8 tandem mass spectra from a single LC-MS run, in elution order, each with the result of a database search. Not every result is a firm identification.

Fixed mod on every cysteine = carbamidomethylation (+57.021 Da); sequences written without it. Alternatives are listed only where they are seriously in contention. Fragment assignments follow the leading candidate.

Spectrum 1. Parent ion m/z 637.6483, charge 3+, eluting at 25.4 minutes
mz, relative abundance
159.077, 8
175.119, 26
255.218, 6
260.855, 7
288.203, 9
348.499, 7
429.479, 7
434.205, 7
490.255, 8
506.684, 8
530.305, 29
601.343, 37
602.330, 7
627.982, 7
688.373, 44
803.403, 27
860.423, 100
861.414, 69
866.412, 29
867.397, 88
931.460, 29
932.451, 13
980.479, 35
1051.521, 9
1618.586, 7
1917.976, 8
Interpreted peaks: {"860.423": "y8", "867.397": "b9", "688.373": "y6", "601.343": "y5", "980.479": "b10", "530.305": "y4", "931.460": "y9", "803.403": "y7", "175.119": "y1", "1051.521": "b11", "288.203": "y2", "159.077": "b2", "434.205": "b9^2"}
Plausible peptides:
  SAVAHQTGN[Deamidated]LAGDSANQLR (confidence 80%)
  SAVAHQ[Deamidated]TGNLAGDSANQLR (confidence 15%)
Too few site-determining ions to place the modification firmly.

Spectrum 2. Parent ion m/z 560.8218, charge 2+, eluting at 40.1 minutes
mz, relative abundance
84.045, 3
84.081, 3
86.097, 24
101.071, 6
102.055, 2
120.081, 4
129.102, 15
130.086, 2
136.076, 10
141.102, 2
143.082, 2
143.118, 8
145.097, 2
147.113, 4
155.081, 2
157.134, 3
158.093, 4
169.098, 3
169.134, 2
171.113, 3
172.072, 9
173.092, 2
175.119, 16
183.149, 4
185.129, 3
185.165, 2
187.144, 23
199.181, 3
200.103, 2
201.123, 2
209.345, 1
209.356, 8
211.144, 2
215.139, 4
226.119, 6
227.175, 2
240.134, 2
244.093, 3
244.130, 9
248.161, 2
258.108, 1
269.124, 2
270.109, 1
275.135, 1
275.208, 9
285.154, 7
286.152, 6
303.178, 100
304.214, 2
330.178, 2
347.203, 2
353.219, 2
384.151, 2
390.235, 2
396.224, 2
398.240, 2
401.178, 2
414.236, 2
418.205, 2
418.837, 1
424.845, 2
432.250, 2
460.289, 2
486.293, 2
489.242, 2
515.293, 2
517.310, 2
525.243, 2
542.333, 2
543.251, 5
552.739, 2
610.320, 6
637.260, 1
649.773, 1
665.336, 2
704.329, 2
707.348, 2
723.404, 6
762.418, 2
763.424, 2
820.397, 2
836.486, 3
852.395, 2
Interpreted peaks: {"86.097": "immonium L/I", "129.102": "y1-18", "136.076": "immonium Y", "172.072": "b2", "285.154": "b3", "723.404": "y7", "610.320": "y6", "147.113": "y1", "836.486": "y8", "84.081": "immonium K-17", "130.086": "y1-17", "248.161": "y2", "398.240": "b4"}
Plausible peptides:
  GNLLIGAAYTK (confidence 80%)

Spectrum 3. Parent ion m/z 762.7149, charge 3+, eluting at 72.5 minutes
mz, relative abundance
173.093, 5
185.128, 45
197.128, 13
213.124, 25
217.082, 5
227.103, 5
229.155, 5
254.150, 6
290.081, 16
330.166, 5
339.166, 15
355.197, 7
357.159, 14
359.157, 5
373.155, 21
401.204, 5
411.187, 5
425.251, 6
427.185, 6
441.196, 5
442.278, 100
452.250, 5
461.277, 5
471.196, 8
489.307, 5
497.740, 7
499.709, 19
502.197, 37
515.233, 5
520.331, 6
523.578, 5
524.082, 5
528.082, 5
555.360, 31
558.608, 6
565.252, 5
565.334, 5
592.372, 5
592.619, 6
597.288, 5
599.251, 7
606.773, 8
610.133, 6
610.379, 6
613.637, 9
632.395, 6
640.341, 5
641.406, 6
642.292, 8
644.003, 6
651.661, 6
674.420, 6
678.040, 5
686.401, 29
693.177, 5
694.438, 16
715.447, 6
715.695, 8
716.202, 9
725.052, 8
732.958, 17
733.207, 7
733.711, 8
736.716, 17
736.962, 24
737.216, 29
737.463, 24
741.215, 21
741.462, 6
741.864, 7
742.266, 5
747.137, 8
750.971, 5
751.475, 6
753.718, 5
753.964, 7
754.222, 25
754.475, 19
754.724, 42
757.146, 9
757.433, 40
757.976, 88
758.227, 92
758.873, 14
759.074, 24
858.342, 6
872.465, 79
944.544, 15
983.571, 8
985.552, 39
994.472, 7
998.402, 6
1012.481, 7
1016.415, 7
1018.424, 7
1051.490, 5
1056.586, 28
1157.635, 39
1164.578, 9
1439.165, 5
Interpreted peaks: {"442.278": "y4", "872.465": "y8", "185.128": "a2", "757.433": "y7", "1157.635": "y11", "985.552": "y9", "502.197": "b4", "555.360": "y5", "686.401": "y6", "1056.586": "y10", "213.124": "b2", "373.155": "b3", "357.159": "PMQ internal", "599.251": "b5", "1016.415": "b9", "425.251": "y4-17", "858.342": "b7", "998.402": "b9-18", "401.204": "TAID internal"}
Plausible peptides:
  [Delta:H(2)C(2)]-SVCEPMQTGITAIDAMIPIGR (confidence 85%)

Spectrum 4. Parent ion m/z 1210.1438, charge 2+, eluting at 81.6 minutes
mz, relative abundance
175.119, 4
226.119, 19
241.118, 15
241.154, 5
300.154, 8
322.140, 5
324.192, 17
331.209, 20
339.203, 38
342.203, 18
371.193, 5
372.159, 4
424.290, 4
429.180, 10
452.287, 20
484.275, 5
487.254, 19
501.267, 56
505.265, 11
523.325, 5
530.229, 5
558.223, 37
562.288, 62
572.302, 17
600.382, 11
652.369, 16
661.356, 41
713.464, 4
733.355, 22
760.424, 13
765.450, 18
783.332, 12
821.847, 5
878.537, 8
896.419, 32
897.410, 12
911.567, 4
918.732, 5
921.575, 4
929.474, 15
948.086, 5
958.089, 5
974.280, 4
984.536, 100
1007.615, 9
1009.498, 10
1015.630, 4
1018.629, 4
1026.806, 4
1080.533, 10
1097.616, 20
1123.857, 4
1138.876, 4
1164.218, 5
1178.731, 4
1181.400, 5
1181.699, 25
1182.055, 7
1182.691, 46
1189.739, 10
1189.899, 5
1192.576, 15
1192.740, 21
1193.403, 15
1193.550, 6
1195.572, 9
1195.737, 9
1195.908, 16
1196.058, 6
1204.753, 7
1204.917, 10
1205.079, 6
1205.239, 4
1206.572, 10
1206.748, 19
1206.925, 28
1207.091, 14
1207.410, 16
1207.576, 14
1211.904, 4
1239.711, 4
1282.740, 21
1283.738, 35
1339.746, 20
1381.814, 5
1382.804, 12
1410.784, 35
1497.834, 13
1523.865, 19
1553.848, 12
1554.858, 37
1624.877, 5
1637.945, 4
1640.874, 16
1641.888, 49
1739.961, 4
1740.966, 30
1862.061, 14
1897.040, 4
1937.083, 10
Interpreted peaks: {"984.536": "y10", "501.267": "y5", "339.203": "PQL internal", "558.223": "b5", "1410.784": "y14", "896.419": "b8", "452.287": "PQLL internal", "1339.746": "y13", "1097.616": "y11", "226.119": "PAG internal", "1523.865": "y15", "572.302": "y6", "652.369": "PQLLAE internal", "241.118": "b2", "1862.061": "y18", "783.332": "b7", "1080.533": "b10", "429.180": "b4", "1009.498": "b9", "300.154": "PTT internal", "530.229": "a5", "484.275": "PTTLA internal", "523.325": "PQLLA internal", "372.159": "b3"}
Plausible peptides:
  [Delta:H(2)C(2)]-VDMGEPQLLAELIPTTLAPAGEK (confidence 90%)

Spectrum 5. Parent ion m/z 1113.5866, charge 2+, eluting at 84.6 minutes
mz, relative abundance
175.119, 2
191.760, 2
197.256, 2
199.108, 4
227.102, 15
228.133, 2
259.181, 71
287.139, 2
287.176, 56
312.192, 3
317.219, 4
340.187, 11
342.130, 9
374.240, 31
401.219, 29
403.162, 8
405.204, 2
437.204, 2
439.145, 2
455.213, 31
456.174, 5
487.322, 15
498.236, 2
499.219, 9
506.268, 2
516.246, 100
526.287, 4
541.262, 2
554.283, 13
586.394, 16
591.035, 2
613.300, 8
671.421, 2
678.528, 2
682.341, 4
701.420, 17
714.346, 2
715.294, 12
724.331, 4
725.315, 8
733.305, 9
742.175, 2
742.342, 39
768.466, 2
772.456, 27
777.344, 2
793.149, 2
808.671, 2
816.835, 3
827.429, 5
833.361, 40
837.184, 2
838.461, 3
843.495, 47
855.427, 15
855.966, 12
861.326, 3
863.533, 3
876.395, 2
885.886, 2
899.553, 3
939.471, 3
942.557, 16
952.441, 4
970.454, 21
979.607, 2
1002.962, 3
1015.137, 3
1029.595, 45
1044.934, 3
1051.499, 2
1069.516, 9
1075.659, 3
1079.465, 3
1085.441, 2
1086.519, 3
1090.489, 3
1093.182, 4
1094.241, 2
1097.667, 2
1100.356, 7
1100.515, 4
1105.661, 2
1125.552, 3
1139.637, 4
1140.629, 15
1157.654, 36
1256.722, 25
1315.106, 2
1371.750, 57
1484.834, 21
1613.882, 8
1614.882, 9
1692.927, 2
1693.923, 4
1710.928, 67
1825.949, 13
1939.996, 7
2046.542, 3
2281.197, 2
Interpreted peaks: {"516.246": "b4", "259.181": "a2", "1710.928": "y17", "1371.750": "y14", "287.176": "b2", "843.495": "y9", "1029.595": "y11", "742.342": "b6", "1157.654": "y12", "374.240": "y4", "455.213": "DPEI internal", "401.219": "b3", "772.456": "y8", "1256.722": "y13", "1484.834": "y15", "970.454": "b8", "701.420": "y7", "586.394": "y6", "942.557": "y10", "487.322": "y5", "1140.629": "y12-17", "227.102": "PE internal", "855.427": "b7", "554.283": "PEIDV internal", "1825.949": "y18", "855.966": "y17^2", "340.187": "PEI internal", "1614.882": "y16 13C", "342.130": "DPE internal", "499.219": "b4-17", "1069.516": "b9", "1613.882": "y16", "613.300": "b5", "725.315": "b6-17", "1939.996": "y19", "456.174": "NDPE internal", "827.429": "a7", "1139.637": "y12-18", "682.341": "PEIDVQ internal", "724.331": "b6-18", "1693.923": "y17-18 13C", "317.219": "y3", "199.108": "PE-28 internal", "952.441": "b8-18", "1692.927": "y17-18", "714.346": "a6", "498.236": "b4-18", "228.133": "VQ internal"}
Plausible peptides:
  [Delta:H(2)C(2)]-LFNDPEIDVQSVAADVIGGLK (confidence 70%)

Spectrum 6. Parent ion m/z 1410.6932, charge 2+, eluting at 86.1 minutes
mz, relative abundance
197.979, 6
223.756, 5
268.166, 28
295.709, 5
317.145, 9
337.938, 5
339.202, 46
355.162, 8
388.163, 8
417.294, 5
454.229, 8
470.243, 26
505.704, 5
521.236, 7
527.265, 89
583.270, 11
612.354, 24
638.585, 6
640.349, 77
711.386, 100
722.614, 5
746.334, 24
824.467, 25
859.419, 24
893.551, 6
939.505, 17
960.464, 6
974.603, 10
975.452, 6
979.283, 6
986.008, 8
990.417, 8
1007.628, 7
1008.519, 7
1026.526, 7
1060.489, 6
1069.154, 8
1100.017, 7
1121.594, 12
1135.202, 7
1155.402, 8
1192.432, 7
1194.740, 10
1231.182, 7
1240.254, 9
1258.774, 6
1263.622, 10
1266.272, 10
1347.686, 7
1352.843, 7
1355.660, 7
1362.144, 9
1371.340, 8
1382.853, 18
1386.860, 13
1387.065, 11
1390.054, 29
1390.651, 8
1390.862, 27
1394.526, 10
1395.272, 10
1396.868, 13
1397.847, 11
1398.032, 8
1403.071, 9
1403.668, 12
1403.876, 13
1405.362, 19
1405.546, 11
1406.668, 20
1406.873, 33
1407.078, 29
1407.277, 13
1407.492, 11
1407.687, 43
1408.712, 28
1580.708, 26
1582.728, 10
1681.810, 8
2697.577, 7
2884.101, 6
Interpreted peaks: {"711.386": "b7", "527.265": "b5", "640.349": "b6", "339.202": "b3", "268.166": "b2", "470.243": "b4", "824.467": "b8", "746.334": "PEQVEY internal", "612.354": "a6", "939.505": "b9", "1121.594": "b11-18", "583.270": "PEQVE internal", "317.145": "y4-18", "454.229": "PEQV internal", "355.162": "PEQ internal", "388.163": "NSW internal", "1026.526": "b10", "521.236": "y5", "1008.519": "b10-18"}
Plausible peptides:
  [Delta:H(2)C(2)]-LQAMGIAIDSLTPEQVEYINSWASGT (confidence 40%)

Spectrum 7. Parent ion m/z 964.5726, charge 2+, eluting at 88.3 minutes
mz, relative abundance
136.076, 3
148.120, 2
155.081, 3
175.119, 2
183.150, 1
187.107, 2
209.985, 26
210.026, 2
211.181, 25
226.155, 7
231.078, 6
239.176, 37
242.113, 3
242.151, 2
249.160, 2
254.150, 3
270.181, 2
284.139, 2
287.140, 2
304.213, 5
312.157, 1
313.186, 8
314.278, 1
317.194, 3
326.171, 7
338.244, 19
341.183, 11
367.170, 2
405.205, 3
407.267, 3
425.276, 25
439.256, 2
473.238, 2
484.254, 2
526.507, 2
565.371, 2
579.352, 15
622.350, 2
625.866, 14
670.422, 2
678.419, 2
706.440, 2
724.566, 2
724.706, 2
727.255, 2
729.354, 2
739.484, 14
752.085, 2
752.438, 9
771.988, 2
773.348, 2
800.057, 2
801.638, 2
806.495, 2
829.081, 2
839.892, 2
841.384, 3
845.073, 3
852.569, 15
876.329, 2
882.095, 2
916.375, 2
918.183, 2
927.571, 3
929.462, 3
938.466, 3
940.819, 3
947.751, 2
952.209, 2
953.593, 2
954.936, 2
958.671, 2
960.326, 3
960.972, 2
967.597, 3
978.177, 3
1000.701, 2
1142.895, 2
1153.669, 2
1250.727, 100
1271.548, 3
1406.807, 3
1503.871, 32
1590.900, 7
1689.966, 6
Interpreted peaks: {"1250.727": "y11", "239.176": "b2", "1503.871": "y14", "211.181": "a2", "425.276": "b4", "338.244": "b3", "579.352": "b6", "852.569": "y8", "625.866": "y11^2", "739.484": "y7", "341.183": "VSPG internal", "752.438": "y14^2", "326.171": "DIP internal", "1590.900": "y15", "1689.966": "y16", "155.081": "PG internal", "254.150": "PGV internal", "317.194": "y3", "967.597": "y9", "407.267": "b4-18", "1406.807": "y13", "242.113": "SPG internal", "187.107": "VS internal", "1153.669": "y10", "242.151": "VAA internal", "565.371": "PLLVAA internal", "678.419": "b7", "175.119": "y1", "284.139": "PW internal", "439.256": "DIPL internal"}
Plausible peptides:
  [Delta:H(2)C(2)]-IVVSPGVPWDIPLLVAAR (confidence 90%)

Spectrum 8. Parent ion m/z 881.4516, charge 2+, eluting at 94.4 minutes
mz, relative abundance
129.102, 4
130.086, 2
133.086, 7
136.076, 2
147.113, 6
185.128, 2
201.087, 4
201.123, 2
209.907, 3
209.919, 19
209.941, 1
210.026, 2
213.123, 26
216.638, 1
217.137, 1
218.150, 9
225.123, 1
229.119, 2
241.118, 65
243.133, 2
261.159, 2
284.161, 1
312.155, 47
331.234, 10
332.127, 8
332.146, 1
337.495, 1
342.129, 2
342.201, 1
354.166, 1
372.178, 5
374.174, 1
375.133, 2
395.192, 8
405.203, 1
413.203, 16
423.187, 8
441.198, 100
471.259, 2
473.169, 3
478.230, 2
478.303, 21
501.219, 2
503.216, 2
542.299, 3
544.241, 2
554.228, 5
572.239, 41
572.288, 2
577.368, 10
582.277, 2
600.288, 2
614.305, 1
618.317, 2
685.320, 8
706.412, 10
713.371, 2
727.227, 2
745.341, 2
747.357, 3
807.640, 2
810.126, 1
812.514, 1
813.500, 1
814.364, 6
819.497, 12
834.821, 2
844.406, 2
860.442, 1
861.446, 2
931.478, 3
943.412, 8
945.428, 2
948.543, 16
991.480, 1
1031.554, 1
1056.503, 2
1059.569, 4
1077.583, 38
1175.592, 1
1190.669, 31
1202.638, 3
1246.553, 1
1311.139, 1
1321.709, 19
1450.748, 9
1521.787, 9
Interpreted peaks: {"441.198": "b4", "241.118": "b2", "312.155": "b3", "572.239": "b5", "1077.583": "y9", "1190.669": "y10", "213.123": "a2", "478.303": "y4", "1321.709": "y11", "948.543": "y8", "413.203": "a4", "819.497": "y7", "577.368": "y5", "706.412": "y6", "331.234": "y3", "218.150": "y2", "1450.748": "y12", "1521.787": "y13", "685.320": "b6", "423.187": "b4-18", "332.127": "AEM internal", "943.412": "b8", "147.113": "y1", "814.364": "b7", "372.178": "LEE internal", "554.228": "b5-18", "201.087": "AE internal", "1059.569": "y9-18", "129.102": "y1-18", "243.133": "LE internal", "130.086": "y1-17", "185.128": "LA internal", "501.219": "EELE internal", "201.123": "y2-17", "544.241": "a5", "261.159": "FL internal", "229.119": "EV internal", "503.216": "EMLE internal", "284.161": "a3", "354.166": "LEE-18 internal", "374.174": "EML internal", "225.123": "LE-18 internal", "342.201": "LEV internal"}
Plausible peptides:
  [Delta:H(2)C(2)]-VDAEMLEELEVFLAK (confidence 90%)

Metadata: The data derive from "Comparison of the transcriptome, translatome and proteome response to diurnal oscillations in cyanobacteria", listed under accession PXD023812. Taxon: Synechocystis sp. PCC 6803 substr. GT-I. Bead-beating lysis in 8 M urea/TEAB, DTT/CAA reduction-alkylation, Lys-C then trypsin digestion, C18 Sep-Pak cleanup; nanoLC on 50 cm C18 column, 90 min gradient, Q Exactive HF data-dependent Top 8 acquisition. Recorded for this sample: strain: PCC 6803 substrain GT-I; material: cells; medium: BG-11; setting: turbidostat photobioreactor, artificial day-night light regime, 7% CO2. The sample was digested using trypsin. MS/MS on Q Exactive HF, fragmentation by HCD.